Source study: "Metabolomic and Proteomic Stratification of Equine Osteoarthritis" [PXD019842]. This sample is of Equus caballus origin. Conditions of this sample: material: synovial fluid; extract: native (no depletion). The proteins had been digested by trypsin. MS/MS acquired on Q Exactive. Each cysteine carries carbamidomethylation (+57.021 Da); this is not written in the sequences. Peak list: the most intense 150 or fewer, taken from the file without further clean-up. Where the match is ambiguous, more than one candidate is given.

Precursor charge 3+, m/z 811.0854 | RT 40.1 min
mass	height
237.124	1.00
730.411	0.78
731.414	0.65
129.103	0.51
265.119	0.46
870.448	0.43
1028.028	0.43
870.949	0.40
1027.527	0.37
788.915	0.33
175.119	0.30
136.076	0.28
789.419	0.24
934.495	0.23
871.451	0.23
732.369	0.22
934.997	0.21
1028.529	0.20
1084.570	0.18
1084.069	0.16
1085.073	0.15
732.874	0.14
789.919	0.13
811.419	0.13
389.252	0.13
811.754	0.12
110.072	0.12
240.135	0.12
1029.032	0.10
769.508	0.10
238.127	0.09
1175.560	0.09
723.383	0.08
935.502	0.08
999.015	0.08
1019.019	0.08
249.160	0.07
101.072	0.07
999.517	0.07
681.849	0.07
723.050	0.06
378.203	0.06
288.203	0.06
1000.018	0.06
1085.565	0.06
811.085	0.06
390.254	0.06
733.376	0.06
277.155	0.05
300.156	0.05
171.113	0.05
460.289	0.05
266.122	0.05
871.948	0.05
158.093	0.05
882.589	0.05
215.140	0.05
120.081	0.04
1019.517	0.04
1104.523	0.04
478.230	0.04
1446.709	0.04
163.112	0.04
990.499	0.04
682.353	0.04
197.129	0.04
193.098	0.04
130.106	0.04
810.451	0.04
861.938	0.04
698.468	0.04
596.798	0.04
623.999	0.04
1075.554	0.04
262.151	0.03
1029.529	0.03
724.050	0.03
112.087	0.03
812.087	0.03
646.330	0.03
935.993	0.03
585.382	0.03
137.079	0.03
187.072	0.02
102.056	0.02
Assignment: TYLGEKYLTAVANLRQCSTSR (99%)
Modifications: only the fixed ones
Theoretical neutral mass: 2430.2325 Da
Error: +0.8 ppm
Share of listed intensity explained: 74%
Source protein: Serotransferrin (TF, P27425)
Position in protein: 676-696
Species: Equus caballus
Precursor neutral mass: 2430.234 Da
Annotated peaks: 101.072 = immonium Q, 102.056 = immonium E, 112.087 = immonium R-NH3, 136.076 = immonium Y, 137.079 = immonium Y M+1, 158.093 = y1-NH3, 171.113 = internal LG, 175.119 = y1, 187.072 = internal GE, 197.129 = internal LT-H2O, 215.140 = internal LT, 237.124 = a2, 238.127 = a2 M+1, 249.160 = internal YL-CO, 262.151 = y2, 265.119 = b2, 266.122 = b2 M+1, 277.155 = internal YL, 300.156 = internal LGE, 378.203 = b3, 478.230 = internal GEKY, 596.798 = y10 2+, 646.330 = y11 2+, 681.849 = y12 2+, 682.353 = y12 2+ M+1, 723.050 = y19 3+, 723.383 = y19 3+ M+1, 732.369 = y13 2+, 732.874 = y13 2+ M+1, 733.376 = y13 2+ M+2, 788.915 = y14 2+, 789.419 = y14 2+ M+1, 789.919 = y14 2+ M+2, 811.085 = parent 3+, 811.419 = parent 3+ M+1, 811.754 = parent 3+ M+2, 812.087 = parent 3+ M+3, 861.938 = y15-NH3 2+, 870.448 = y15 2+, 870.949 = y15 2+ M+1, 871.451 = y15 2+ M+2, 871.948 = y15 2+ M+3, 934.495 = y16 2+, 934.997 = y16 2+ M+1, 935.502 = y16 2+ M+2, 990.499 = y17-NH3 2+, 999.015 = y17 2+, 999.517 = y17 2+ M+1, 1000.018 = y17 2+ M+2, 1019.019 = y18-NH3 2+, 1019.517 = y18-NH3 2+ M+1, 1027.527 = y18 2+, 1028.028 = y18 2+ M+1, 1028.529 = y18 2+ M+2, 1029.032 = y18 2+ M+3, 1075.554 = y19-NH3 2+, 1084.069 = y19 2+, 1084.570 = y19 2+ M+1, 1085.073 = y19 2+ M+2, 1085.565 = y19 2+ M+3, 1104.523 = y9-NH3, 1175.560 = y10-NH3, 1446.709 = y13-NH3